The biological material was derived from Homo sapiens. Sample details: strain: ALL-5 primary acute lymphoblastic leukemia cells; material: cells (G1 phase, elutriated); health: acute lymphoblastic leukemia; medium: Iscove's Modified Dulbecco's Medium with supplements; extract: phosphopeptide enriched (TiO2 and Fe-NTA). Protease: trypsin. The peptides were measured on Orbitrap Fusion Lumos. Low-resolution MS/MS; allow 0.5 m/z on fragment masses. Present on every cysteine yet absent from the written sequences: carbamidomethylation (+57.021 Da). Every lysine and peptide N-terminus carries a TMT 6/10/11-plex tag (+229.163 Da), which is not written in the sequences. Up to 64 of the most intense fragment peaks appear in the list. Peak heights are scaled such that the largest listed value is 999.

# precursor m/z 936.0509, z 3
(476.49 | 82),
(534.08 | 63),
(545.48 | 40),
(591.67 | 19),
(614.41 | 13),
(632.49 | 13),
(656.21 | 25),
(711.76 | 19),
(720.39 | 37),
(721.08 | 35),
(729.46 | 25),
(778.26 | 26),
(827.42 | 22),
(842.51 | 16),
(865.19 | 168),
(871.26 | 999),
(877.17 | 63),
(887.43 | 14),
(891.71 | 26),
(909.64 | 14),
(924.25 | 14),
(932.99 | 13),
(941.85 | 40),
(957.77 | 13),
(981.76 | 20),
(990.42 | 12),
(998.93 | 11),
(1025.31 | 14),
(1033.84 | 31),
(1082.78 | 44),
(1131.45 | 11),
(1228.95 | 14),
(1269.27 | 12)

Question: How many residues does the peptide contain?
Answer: Peptide length = 18 residues.

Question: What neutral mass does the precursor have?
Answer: In daltons, 2805.131, from (m/z − 1.00728) × 3.

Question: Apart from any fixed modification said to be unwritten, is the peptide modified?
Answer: Yes. To report: phosphorylation on S4 and phosphorylation on S7.

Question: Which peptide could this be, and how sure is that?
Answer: SLDS[Phospho]DES[Phospho]EDEEDDYQQKR
Estimated confidence: strong

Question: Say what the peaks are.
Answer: y5^2 476.49 | y6^2 534.08 | b3 545.48 | y9^2 720.39 | b5-H3PO4 729.46 | y10^2 778.26 | b5 827.42 | b12^2 871.26 | y12-H3PO4^2 877.17 | y13-H3PO4^2 941.85 | y15-H3PO4^2 1082.78

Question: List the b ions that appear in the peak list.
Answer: b3, b5 and b12.